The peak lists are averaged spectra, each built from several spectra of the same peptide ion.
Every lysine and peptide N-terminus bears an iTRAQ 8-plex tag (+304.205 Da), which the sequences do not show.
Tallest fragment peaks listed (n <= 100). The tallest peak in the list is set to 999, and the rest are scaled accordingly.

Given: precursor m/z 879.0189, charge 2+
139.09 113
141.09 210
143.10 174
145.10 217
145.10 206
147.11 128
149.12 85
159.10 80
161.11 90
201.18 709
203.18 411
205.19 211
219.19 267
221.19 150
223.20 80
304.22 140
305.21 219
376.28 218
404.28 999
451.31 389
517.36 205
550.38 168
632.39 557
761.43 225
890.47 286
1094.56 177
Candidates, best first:
#1 VLDEEFGIVK 0.99
PTMs: only the fixed ones; Elemental formula: C67[13C]14H133N17[15N]2O23; Calculated mass: 1756.0232 Da; Share of listed intensity explained: 51%; Taxon: Arabidopsis thaliana; Order not fixed by the main ion series: F6-G7
Fragment matches: 305.21: cleaved tag; 376.28: a1; 404.28: b1; 451.31: y1; 517.36: b2; 550.38: y2; 632.39: b3; 761.43: b4; 890.47: b5; 1094.56: b7

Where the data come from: Source organism: Arabidopsis thaliana. Fragmentation method: HCD.